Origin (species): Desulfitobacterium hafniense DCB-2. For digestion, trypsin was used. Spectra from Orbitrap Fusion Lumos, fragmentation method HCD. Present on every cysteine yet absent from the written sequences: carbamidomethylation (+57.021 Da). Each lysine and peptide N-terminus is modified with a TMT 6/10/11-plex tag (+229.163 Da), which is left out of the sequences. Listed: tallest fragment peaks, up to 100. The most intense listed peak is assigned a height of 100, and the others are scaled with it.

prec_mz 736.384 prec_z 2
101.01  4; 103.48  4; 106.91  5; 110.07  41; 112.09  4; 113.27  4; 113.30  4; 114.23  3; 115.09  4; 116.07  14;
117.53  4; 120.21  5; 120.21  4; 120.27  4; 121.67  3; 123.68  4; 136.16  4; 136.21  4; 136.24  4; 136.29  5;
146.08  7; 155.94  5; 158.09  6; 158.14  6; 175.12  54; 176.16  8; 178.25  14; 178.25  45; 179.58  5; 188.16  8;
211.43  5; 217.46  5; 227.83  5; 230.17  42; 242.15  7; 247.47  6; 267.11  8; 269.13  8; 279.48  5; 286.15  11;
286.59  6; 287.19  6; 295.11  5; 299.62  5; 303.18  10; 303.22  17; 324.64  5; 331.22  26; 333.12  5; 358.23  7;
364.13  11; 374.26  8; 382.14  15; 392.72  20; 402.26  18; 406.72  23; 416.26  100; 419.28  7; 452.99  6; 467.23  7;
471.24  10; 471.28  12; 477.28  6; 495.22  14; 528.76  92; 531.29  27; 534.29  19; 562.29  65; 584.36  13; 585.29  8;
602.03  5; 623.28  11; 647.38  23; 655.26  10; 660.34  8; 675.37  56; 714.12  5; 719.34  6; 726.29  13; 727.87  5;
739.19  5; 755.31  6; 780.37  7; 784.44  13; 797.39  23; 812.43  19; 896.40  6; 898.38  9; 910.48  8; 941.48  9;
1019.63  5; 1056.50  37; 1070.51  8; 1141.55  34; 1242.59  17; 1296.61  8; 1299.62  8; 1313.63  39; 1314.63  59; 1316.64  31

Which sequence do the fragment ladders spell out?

In neutral form, the 2+ precursor at m/z 736.384 has a mass of 1470.753 Da.

y series, read from the C-terminus, beginning at water plus a proton (19.018):
y1 175.12: +156.10 = R
y2 303.18: +128.06 = Q
y3 416.26: +113.08 = L/I
y4 531.29: +115.03 = D
y5 660.34: +129.05 = E
y6 797.39: +137.05 = H
y7 910.48: +113.09 = L/I
y8 1070.51: +160.03 = C(+57.02)
y9 1141.55: +71.04 = A
From the last y ion to the whole peptide (MH+): 330.21 = T with the terminal +229.16

Series: b; read from: N-terminus; start: a proton (1.007):
b1 331.22: +330.21 = T with the terminal +229.16
b2 402.26: +71.04 = A
b3 562.29: +160.03 = C(+57.02)
b4 675.37: +113.08 = L/I
b5 812.43: +137.06 = H
b6 941.48: +129.05 = E
b7 1056.50: +115.02 = D
Whole peptide (MH+, less water) minus the last b ion: 397.25 = unidentified residues

Calculated mass 1470.745 Da; matched peptide TACIHEDIQR. These steps cannot tell L from I.

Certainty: 0.99
Fragment matches: 110.07 -> imm H, 112.09 -> imm R-NH3, 158.09 -> y1-NH3+, 175.12 -> y1+, 230.17 -> cleaved tag, 242.15 -> int(IQ), 267.11 -> int(HE), 286.15 -> y2-NH3+, 303.18 -> y2+, 303.22 -> a1+, 331.22 -> b1+, 364.13 -> int(HED-H2O), 374.26 -> a2+, 382.14 -> int(HED), 402.26 -> b2+, 406.72 -> b5++, 416.26 -> y3+, 471.24 -> b6++, 495.22 -> int(IHED), 528.76 -> b7++, 531.29 -> y4+, 534.29 -> a3+, 562.29 -> b3+, 585.29 -> b8++, 647.38 -> a4+, 660.34 -> y5+, 675.37 -> b4+, 727.87 -> p-NH3++, 780.37 -> y6-NH3+, 784.44 -> a5+, 797.39 -> y6+, 812.43 -> b5+, 910.48 -> y7+, 941.48 -> b6+, 1056.50 -> b7+, 1070.51 -> y8+, 1141.55 -> y9+